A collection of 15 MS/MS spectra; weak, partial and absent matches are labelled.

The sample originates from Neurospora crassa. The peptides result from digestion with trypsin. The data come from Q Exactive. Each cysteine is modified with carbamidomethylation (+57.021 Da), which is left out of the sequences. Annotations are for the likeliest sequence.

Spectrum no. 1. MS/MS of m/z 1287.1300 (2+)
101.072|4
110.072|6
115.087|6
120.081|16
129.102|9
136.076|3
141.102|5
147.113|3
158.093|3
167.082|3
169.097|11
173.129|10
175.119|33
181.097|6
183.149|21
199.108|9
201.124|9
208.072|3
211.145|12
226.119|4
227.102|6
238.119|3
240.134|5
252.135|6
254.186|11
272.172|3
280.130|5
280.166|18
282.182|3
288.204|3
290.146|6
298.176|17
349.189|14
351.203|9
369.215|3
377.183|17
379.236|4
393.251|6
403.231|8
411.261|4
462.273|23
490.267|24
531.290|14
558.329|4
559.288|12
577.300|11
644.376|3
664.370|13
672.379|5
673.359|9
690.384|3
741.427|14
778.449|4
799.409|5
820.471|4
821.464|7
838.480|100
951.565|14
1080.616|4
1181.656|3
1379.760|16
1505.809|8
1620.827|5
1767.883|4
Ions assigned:
175.119 y1
290.146 y2
403.231 y3
531.290 y4
644.376 y5
741.427 y6
838.480 y7
951.565 y8
1080.616 y9
1181.656 y10
1379.760 y12
690.384 y12(2+)
227.102 b2
158.093 y1-NH3
820.471 y7-H2O
821.464 y7-NH3
1505.809 y14-H3PO4
1620.827 y15-H3PO4
1767.883 y16-H3PO4
280.130 b3-H2O
377.183 b4-H2O
490.267 b5-H2O
577.300 b6-H2O
199.108 a2
141.102 int. PA-CO
169.097 int. PA
173.129 int. LS-CO
183.149 int. PL-CO
201.124 int. LS
211.145 int. PL
280.166 int. PLS-H2O
282.182 int. APL
298.176 int. PLS
369.215 int. APLS
379.236 int. PAPL
411.261 int. PLSL
558.329 int. PLSLF
664.370 int. PPIQLD
673.359 int. PLSLFD
101.072 Q immonium
120.081 F immonium
Call: EPAPLSLFDGS(ph)PTTELPPIQLDR
Reliability: confident
From protein: Transcription factor ccg-8 (ccg-8, Q01306); Position in protein: 145-167; Organism: Neurospora crassa

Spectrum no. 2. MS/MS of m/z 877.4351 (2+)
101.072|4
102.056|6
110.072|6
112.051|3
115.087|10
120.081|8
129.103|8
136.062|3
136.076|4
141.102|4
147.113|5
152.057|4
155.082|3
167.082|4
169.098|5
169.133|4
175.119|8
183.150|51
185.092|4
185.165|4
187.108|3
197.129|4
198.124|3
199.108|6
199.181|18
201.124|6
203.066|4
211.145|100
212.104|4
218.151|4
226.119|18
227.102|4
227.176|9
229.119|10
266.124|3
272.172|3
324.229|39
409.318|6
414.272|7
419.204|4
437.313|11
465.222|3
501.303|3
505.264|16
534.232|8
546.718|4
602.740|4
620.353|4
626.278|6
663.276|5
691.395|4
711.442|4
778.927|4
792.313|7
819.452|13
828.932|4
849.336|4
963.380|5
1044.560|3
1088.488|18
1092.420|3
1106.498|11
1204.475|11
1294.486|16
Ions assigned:
147.113 y1
505.264 y5
1204.475 y12
602.740 y12(2+)
227.176 b2
324.229 b3
437.313 b4
129.103 y1-H2O
1106.498 y12-H3PO4
199.181 a2
409.318 a4
Call: IIPLLPSSSSSS(ph)PSSSK
Reliability: tentative
Lower-ranked matches: IIPLLPSSSS(ph)SSPSSSK (doubtful); IIPLLPS(ph)SSSSSPSSSK (doubtful); IIPLLPSSSSS(ph)SPSSSK (doubtful)

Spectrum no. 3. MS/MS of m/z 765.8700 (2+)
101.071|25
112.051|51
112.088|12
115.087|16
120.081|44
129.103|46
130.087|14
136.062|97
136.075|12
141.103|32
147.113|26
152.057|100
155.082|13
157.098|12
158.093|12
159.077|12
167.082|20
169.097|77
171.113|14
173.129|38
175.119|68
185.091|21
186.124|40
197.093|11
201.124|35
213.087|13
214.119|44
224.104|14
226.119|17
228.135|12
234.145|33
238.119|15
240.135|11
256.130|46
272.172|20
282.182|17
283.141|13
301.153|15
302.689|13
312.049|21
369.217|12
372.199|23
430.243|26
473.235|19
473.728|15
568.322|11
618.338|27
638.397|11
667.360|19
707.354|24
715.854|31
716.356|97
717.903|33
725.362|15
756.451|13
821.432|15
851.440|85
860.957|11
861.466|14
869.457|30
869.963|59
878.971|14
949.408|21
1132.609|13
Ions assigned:
175.119 y1
430.243 y4
949.408 y9
214.119 b2
301.153 b3
158.093 y1-NH3
667.360 y7-H3PO4
851.440 y9-H3PO4
1132.609 y12-H3PO4
197.093 b2-NH3
283.141 b3-H2O
186.124 a2
238.119 int. SPA-H2O
256.130 int. SPA
282.182 int. PAL
369.217 int. SPAL
112.088 R-NH3 immonium
Call: NVSPALPSPAS(ph)PTGR
Reliability: leaning
Lower-ranked matches: NVSPALPS(ph)PASPTGR (doubtful)
From protein: PHD-type domain-containing protein (NCU00423, Q7RXT5); Position in protein: 709-723; Organism: Neurospora crassa

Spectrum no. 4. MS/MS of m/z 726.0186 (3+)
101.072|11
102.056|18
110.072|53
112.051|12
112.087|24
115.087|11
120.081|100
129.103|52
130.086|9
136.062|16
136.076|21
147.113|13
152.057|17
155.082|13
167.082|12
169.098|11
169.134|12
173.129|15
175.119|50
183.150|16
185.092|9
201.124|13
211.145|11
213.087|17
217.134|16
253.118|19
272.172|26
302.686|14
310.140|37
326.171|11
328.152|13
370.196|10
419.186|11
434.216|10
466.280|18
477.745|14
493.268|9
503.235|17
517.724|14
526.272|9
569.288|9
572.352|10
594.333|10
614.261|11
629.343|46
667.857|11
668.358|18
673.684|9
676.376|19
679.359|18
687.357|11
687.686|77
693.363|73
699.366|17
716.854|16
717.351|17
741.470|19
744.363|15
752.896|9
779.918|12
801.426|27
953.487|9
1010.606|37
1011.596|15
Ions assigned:
175.119 y1
272.172 y2
466.280 y4
629.343 y5
744.363 y6
434.216 b4
716.854 b12(2+)
477.745 y8-H2O(2+)
526.272 y9-H2O(2+)
779.918 y13-NH3(2+)
503.235 b5-H3PO4
667.857 b12-H3PO4(2+)
693.363 p-H3PO4(3+)
326.171 int. PID
112.087 R-NH3 immonium
136.076 Y immonium
668.358 b12-H3PO4(2+)+i
717.351 b12(2+)+i
Call: GGYRS(ph)PPRRPIDDYPPPR
Reliability: fairly confident
From protein: Pre-mRNA splicing factor (NCU07069, Q7S6F4); Position in protein: 243-260; Organism: Neurospora crassa

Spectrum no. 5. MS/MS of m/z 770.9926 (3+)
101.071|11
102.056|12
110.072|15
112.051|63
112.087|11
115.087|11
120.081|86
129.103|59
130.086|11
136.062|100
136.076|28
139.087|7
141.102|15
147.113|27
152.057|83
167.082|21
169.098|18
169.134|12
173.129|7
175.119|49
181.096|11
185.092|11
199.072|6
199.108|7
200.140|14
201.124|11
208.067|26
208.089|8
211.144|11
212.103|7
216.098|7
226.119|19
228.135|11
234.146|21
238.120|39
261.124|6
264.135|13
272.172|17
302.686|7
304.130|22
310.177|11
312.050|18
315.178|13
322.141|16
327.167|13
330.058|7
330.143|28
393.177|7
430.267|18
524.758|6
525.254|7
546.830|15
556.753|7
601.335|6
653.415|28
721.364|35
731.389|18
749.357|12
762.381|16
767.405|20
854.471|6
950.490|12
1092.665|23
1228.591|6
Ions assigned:
147.113 y1
234.146 y2
430.267 y4
322.141 b3
393.177 b4
129.103 y1-H2O
130.086 y1-NH3
304.130 b3-H2O
102.056 E immonium
112.087 R-NH3 immonium
120.081 F immonium
Call: SSFAINTNPRSS(ph)T(ph)DNEPVSK
Reliability: doubtful
Lower-ranked matches: SSFAINTNPRS(ph)ST(ph)DNEPVSK (doubtful); SSFAINTNPRS(ph)S(ph)TDNEPVSK (doubtful); SSFAINT(ph)NPRSST(ph)DNEPVSK (doubtful)

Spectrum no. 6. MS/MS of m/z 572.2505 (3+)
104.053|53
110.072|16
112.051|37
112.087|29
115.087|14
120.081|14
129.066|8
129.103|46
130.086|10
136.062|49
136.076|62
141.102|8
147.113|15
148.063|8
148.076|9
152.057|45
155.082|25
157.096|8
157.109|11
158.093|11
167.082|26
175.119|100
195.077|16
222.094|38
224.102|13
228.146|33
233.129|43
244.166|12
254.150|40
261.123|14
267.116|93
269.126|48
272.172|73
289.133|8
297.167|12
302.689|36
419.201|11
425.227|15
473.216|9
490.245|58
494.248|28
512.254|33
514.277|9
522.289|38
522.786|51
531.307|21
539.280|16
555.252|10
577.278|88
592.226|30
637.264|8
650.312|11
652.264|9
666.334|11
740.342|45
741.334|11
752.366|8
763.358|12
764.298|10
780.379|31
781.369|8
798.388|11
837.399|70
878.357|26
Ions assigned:
175.119 y1
490.245 y4
577.278 y5
740.342 y6
837.399 y7
419.201 y7(2+)
228.146 b2
878.357 b8
157.109 y1-H2O
158.093 y1-NH3
289.133 y2-NH3
473.216 y4-NH3
297.167 b3-H3PO4
425.227 b4-H3PO4
512.254 b5-H3PO4
592.226 b5-H2O
666.334 b7-H3PO4
780.379 b8-H3PO4
155.082 int. PG
233.129 int. PY-CO
261.123 int. PY
269.126 int. PGN
104.053 M immonium
112.087 R-NH3 immonium
136.076 Y immonium
Call: RAS(ph)QSPGNPYSPSMR
Reliability: fairly confident
From protein: Meiotically up-regulated 72 protein (NCU09079, V5IPY0); Position in protein: 638-652; Organism: Neurospora crassa

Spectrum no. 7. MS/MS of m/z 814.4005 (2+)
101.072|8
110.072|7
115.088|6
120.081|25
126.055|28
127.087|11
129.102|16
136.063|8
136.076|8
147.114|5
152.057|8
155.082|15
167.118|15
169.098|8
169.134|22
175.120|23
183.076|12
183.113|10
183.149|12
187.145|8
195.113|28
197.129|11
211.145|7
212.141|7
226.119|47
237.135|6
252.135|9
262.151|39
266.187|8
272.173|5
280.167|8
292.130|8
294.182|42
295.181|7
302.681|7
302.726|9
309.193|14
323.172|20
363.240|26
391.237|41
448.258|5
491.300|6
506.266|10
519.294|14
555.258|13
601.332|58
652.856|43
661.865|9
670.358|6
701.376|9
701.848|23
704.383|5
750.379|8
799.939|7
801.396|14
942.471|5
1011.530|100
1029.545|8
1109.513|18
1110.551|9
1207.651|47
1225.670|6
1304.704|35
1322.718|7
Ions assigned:
175.120 y1
262.151 y2
601.332 y5
1109.513 y9
555.258 y9(2+)
701.848 y12(2+)
750.379 y13(2+)
226.119 b3
323.172 b4
519.294 b6
670.358 y6-H3PO4
801.396 y7-H3PO4
1011.530 y9-H3PO4
506.266 y9-H3PO4(2+)
1207.651 y11-H3PO4
1304.704 y12-H3PO4
652.856 y12-H3PO4(2+)
701.376 y13-H3PO4(2+)
101.072 a2
491.300 a6
127.087 int. GP-CO
155.082 int. GP
167.118 int. PP-CO
169.134 int. PV-CO
183.149 int. PL-CO
195.113 int. PP
197.129 int. PV
211.145 int. PL
252.135 int. GPP
294.182 int. PPV
391.237 int. PPPV
Call: AGPPPVPLMS(ph)PLESR
Reliability: confident
From protein: SH3 domain-containing protein (NCU07012, Q7S8D4); Position in protein: 821-835; Organism: Neurospora crassa

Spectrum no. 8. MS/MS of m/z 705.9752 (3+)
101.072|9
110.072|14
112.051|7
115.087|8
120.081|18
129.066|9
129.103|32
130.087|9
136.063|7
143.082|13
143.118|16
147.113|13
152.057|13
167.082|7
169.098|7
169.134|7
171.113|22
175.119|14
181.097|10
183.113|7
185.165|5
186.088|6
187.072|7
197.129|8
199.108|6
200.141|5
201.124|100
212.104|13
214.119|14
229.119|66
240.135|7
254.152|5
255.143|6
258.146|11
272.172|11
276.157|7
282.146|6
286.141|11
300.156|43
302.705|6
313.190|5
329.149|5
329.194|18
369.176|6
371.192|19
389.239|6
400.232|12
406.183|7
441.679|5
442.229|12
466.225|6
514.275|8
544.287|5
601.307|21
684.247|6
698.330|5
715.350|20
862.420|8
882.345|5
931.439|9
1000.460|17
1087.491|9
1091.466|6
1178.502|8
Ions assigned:
175.119 y1
272.172 y2
329.194 y3
400.232 y4
514.275 y5
601.307 y6
715.350 y7
862.420 y8
229.119 b2
300.156 b3
371.192 b4
442.229 b5
255.143 y2-NH3
698.330 y7-NH3
931.439 y9-H3PO4
466.225 y9-H3PO4(2+)
1091.466 y10-H3PO4
1178.502 y11-H3PO4
282.146 b3-H2O
201.124 a2
101.072 int. AG-CO
115.087 int. AA-CO
129.066 int. AG
143.082 int. AA
143.118 int. AV-CO
171.113 int. AV
186.088 int. NA
187.072 int. EG
214.119 int. AAA
240.135 int. GLS-H2O
258.146 int. GLS
286.141 int. VEG
313.190 int. AAAV
120.081 F immonium
Call: DLAAAVEGLSCS(ph)FNSNAGPR
Reliability: fairly confident
From protein: C2H2-type domain-containing protein (NCU00073, Q7RX77); Position in protein: 359-378; Organism: Neurospora crassa

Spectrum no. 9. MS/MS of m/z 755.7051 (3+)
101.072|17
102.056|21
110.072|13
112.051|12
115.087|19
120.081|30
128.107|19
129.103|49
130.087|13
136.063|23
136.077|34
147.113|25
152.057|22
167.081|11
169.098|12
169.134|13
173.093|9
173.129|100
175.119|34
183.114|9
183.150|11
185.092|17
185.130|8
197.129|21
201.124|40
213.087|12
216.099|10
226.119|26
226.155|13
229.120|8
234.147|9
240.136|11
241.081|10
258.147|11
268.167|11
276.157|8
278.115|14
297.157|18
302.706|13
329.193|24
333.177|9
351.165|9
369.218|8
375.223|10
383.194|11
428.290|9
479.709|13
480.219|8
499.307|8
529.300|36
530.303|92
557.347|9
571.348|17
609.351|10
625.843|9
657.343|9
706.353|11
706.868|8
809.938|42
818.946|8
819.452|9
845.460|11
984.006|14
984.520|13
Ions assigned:
175.119 y1
329.193 y3
499.307 y5
201.124 b2
258.147 b3
625.843 y12-H3PO4(2+)
809.938 y16-H3PO4(2+)
845.460 y17-H3PO4(2+)
984.006 y20-H3PO4(2+)
183.114 b2-H2O
240.136 b3-H2O
297.157 b4-H2O
173.129 a2
216.099 int. TGG
268.167 int. GLP
278.115 int. GGY
102.056 E immonium
136.077 Y immonium
Call: VTGGYAPSIAPSERS(ph)NVGLPGR
Reliability: tentative
Lower-ranked matches: VTGGYAPSIAPS(ph)ERSNVGLPGR (tentative)
From protein: Uncharacterized protein (NCU09370, V5IQW5); Position in protein: 815-836; Organism: Neurospora crassa

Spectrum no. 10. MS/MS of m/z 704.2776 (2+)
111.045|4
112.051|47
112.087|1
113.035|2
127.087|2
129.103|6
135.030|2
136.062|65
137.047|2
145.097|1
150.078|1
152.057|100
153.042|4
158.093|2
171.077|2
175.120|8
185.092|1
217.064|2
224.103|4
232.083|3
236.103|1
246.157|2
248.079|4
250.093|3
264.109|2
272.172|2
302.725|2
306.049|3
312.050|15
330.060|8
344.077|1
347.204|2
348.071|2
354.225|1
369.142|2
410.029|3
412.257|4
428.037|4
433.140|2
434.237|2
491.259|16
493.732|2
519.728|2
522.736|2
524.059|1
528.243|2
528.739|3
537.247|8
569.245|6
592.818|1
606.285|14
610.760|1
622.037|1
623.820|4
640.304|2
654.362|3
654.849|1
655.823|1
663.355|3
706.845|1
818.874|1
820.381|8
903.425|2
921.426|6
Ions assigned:
175.120 y1
246.157 y2
347.204 y3
434.237 y4
491.259 y5
606.285 y6
820.381 y8
921.426 y9
158.093 y1-NH3
903.425 y9-H2O
569.245 y11-H3PO4(2+)
145.097 a2
112.087 R-NH3 immonium
Call: ATS(ph)M(ox)TDVDGSTAR
Reliability: fairly confident
Lower-ranked matches: AT(ph)SM(ox)TDVDGSTAR (doubtful)
From protein: ABC transporter CDR4 (NCU05591, Q7S6X2); Position in protein: 64-76; Organism: Neurospora crassa

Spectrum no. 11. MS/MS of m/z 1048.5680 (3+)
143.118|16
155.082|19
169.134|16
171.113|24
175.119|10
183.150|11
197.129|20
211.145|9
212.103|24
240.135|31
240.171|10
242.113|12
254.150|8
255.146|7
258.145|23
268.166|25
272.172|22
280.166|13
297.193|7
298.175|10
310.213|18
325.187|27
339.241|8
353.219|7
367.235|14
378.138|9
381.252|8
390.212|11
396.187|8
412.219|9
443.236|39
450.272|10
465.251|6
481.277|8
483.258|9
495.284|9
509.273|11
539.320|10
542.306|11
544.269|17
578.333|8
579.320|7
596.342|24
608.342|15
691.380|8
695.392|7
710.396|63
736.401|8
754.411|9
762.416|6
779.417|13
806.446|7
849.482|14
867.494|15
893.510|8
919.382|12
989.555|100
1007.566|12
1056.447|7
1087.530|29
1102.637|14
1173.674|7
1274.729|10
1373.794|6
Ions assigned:
175.119 y1
272.172 y2
443.236 y4
542.306 y5
710.396 y7
1087.530 y10
544.269 y10(2+)
171.113 b2
483.258 b5
596.342 b6
754.411 b8
867.494 b9
255.146 y2-NH3
779.417 y8-H3PO4
390.212 y8-H3PO4(2+)
989.555 y10-H3PO4
495.284 y10-H3PO4(2+)
1102.637 y11-H3PO4
1173.674 y12-H3PO4
1274.729 y13-H3PO4
1373.794 y14-H3PO4
254.150 b3-H2O
465.251 b5-H2O
578.333 b6-H2O
579.320 b6-NH3
849.482 b9-H2O
143.118 a2
155.082 int. PG
183.150 int. LP-CO
211.145 int. LP
212.103 int. PN
242.113 int. SPG
268.166 int. PGI
280.166 int. PLS-H2O
298.175 int. PLS
325.187 int. PNI
367.235 int. PGIV
396.187 int. PGSPG
412.219 int. PNIS
509.273 int. PGSPGI
539.320 int. PGIVTA
Call: VATPNISALPLSPGSPGIVTAIPLS(ph)PAVGNPR
Reliability: confident
From protein: Uncharacterized protein (NCU07192, Q1K5V2); Position in protein: 65-96; Organism: Neurospora crassa

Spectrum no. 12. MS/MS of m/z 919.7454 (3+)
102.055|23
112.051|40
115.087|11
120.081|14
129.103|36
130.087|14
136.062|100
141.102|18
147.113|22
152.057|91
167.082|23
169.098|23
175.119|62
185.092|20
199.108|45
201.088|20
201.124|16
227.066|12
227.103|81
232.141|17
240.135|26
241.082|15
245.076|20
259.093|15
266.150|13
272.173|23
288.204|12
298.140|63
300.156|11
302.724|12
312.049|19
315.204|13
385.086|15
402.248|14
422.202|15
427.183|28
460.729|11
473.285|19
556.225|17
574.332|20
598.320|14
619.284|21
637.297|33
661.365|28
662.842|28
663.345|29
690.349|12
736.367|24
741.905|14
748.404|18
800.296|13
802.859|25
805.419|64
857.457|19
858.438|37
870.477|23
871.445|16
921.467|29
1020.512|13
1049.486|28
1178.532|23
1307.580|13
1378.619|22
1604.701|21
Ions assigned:
175.119 y1
288.204 y2
402.248 y3
473.285 y4
574.332 y5
661.365 y6
748.404 y7
805.419 y8
460.729 y9(2+)
1049.486 y10
1178.532 y11
1307.580 y12
1378.619 y13
1604.701 y15
802.859 y15(2+)
298.140 int. PEA
427.183 int. PEAE
556.225 int. PEAEE
102.055 E immonium
Call: SS(ph)PSVGSAVTTVPEAEEEDGSSTANLR
Reliability: tentative
Lower-ranked matches: SSPS(ph)VGSAVTTVPEAEEEDGSSTANLR (doubtful); S(ph)SPSVGSAVTTVPEAEEEDGSSTANLR (doubtful); SSPSVGS(ph)AVTTVPEAEEEDGSSTANLR (doubtful)
From protein: Mob1 family protein (mob1-2, Q7S9M7); Position in protein: 338-364; Organism: Neurospora crassa

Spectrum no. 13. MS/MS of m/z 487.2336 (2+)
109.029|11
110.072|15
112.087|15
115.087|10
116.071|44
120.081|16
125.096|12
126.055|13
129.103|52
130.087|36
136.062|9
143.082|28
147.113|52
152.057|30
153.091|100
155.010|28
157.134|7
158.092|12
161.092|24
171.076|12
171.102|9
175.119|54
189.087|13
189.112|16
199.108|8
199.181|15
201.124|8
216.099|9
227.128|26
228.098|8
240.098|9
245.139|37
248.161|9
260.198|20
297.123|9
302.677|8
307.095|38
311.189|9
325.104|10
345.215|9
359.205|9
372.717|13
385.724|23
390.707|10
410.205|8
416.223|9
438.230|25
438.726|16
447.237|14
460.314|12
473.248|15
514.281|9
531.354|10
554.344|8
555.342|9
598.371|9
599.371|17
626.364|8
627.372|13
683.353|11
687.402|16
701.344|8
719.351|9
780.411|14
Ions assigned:
147.113 y1
260.198 y2
460.314 y4
531.354 y5
189.087 b2
129.103 y1-H2O
130.087 y1-NH3
687.402 y7-H3PO4
171.076 b2-H2O
161.092 a2
Call: STS(ph)SASLLK
Reliability: leaning
Lower-ranked matches: STSS(ph)ASLLK (doubtful)
From protein: Protein phosphatase type 1 complex subunit Hex2/Reg1 (NCU09310, V5IQL7); Position in protein: 518-526; Organism: Neurospora crassa

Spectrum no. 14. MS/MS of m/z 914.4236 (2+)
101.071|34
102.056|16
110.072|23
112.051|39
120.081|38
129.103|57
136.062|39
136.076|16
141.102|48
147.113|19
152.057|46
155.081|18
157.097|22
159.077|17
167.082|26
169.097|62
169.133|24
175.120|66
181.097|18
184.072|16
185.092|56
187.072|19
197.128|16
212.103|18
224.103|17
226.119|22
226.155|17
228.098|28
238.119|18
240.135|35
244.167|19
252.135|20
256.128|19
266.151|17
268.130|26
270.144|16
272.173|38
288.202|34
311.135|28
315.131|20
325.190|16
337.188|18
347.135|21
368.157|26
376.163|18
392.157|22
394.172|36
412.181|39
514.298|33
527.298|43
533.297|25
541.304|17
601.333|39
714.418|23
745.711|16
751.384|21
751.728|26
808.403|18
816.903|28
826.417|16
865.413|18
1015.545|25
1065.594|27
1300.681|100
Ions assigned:
175.120 y1
288.202 y2
514.298 y4
601.333 y5
714.418 y6
1015.545 y9
1300.681 y12
228.098 b3-H3PO4
102.056 E immonium
Call: S(ph)GTTTPSTTAELSPEIR
Reliability: tentative
Lower-ranked matches: SGTTT(ph)PSTTAELSPEIR (doubtful); SGT(ph)TTPSTTAELSPEIR (doubtful); SGTT(ph)TPSTTAELSPEIR (doubtful)
From protein: Vesicle-mediated transporter (NCU01878, Q7SHC8); Position in protein: 148-164; Organism: Neurospora crassa

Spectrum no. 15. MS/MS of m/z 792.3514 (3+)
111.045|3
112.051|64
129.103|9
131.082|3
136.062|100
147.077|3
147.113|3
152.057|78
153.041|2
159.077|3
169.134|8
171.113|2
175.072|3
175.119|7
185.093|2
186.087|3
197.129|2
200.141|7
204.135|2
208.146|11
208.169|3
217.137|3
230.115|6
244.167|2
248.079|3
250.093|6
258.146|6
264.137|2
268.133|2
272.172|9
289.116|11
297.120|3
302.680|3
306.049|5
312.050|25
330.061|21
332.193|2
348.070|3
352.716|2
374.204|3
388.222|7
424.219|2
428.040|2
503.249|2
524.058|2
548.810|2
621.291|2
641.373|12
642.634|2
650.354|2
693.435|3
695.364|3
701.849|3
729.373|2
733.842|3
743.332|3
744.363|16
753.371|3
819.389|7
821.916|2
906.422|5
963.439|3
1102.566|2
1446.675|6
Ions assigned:
147.113 y1
204.135 y2
388.222 y4
641.373 y6
175.072 b2
289.116 b3
503.249 b5
129.103 y1-H2O
147.077 a2
Call: SSNITQGQAGGAGS(ph)LGTS(ph)PRPSGK
Reliability: tentative
Lower-ranked matches: SSNITQGQAGGAGSLGT(ph)S(ph)PRPSGK (doubtful); SSNIT(ph)QGQAGGAGSLGTS(ph)PRPSGK (doubtful); SSNITQGQAGGAGS(ph)LGT(ph)SPRPSGK (doubtful)
From protein: BTB domain and ankyrin repeat containing protein (NCU04838, Q7S6J7); Position in protein: 36-59; Organism: Neurospora crassa